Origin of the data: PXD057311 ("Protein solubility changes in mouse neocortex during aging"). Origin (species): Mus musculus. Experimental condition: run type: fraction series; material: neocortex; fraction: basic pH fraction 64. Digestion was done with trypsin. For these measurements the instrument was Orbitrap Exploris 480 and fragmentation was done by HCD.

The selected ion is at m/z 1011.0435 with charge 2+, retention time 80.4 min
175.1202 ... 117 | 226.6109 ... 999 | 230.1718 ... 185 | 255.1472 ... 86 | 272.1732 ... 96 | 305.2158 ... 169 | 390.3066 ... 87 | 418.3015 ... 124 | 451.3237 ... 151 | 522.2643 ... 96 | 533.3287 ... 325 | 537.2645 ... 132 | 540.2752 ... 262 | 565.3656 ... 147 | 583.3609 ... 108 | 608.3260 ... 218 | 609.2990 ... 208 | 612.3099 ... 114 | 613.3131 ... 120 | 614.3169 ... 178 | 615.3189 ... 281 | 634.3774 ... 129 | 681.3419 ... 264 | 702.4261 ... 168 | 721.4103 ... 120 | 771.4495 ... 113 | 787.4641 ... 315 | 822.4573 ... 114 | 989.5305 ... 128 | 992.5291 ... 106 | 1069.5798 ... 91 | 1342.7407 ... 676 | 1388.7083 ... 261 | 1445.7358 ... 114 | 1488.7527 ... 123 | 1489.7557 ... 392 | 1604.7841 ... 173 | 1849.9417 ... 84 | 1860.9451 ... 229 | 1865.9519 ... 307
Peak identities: y1 at 175.1202, y2 at 272.1732, y5 at 583.3609, y14 at 1488.7527, b1 at 418.3015, b2 at 533.3287, b3 at 634.3774, y2-NH3 at 255.1472, a1 at 390.3066, whole tag at 305.2158
Suggested sequence: [TMTpro]-LDTPNSYGQGTPITPR
Conf.: 90%
Calculated monoisotopic mass: 2020.0550 Da
Error: +8.6 ppm
Intensity explained: 17%
Cleavages seen: 6 of 15
Source protein: Histone-lysine N-methyltransferase SETD1B (Setd1b, Q8CFT2)
Residues: 262-277
Residues whose order the peaks leave open: P4-T11, P12-T14